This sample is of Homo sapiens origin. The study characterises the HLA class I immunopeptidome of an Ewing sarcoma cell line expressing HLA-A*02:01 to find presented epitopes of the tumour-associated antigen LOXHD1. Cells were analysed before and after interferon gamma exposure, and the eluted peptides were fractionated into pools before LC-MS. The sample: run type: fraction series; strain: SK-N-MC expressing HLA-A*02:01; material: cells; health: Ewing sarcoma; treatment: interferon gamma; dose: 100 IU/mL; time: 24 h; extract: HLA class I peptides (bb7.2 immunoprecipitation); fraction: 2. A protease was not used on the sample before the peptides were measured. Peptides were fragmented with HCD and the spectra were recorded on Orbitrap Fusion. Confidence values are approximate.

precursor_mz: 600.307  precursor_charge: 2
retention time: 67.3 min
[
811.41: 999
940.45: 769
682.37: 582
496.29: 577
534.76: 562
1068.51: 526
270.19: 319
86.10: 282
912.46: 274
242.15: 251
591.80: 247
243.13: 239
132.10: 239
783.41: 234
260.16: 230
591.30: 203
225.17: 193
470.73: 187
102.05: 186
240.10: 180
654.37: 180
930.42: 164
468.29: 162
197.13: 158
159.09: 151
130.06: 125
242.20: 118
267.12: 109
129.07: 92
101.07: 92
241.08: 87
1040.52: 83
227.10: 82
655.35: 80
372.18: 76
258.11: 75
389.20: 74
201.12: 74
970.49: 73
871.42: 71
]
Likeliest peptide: RLPEWEEQI
Confidence in the match: near certain
PTMs: none
Calculated mass: 1198.5982 Da
Backbone bonds with an ion: 6 of 8
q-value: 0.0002
Protein's organism: Homo sapiens
Stretches of unproven order: R1-L2, P3-E4
Labelled peaks:
811.41	b6
940.45	b7
682.37	b5
496.29	b4
534.76	b8++
1068.51	b8
270.19	b2
86.10	imm. L/I
912.46	a7
242.15	y2-H2O
591.80	p-NH3++
243.13	y2-NH3
132.10	y1
783.41	a6
260.16	y2
591.30	p-H2O++
470.73	b7++
102.05	imm. E
240.10	internal EQ-H2O
654.37	a5
930.42	y7
468.29	a4
159.09	imm. W
242.20	a2
101.07	imm. Q
1040.52	a8
227.10	internal PE
372.18	y3-NH3
258.11	internal EQ
389.20	y3